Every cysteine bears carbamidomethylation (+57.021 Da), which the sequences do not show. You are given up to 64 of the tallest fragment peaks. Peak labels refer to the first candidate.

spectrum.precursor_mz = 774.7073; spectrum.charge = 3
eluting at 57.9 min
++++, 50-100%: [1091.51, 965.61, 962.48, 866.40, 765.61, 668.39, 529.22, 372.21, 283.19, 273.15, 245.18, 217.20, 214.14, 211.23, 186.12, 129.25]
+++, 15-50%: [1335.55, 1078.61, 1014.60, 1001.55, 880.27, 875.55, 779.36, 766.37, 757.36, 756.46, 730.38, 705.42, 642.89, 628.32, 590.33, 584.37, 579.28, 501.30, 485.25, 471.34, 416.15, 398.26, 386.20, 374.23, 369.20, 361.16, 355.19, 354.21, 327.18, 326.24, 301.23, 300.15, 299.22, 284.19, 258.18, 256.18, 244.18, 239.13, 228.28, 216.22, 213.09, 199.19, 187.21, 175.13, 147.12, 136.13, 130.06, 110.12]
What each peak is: 175.13: y1, 529.22: y4, 1001.55: y8, 642.89: y10++, 354.21: b3, 228.28: b4++, 326.24: a3
Proposed sequence: QQPTQLNEVPWNEQTPEQR
Probability correct: 0.90
Lower-ranked matches: -
Formula: C99H152N30O35
Calculated monoisotopic mass: 2321.1036 Da
Precursor mass error: -1.5 ppm
Order not shown by the fragments: Q1-P3, Q5-V9, P10-W11, N12-T15, P16-Q18

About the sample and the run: The sample material stems from Salmonella phage SPN3US. Cleavage enzyme: trypsin. Run on Orbitrap Fusion Lumos. MS2 resolution: low (0.5 m/z tolerance).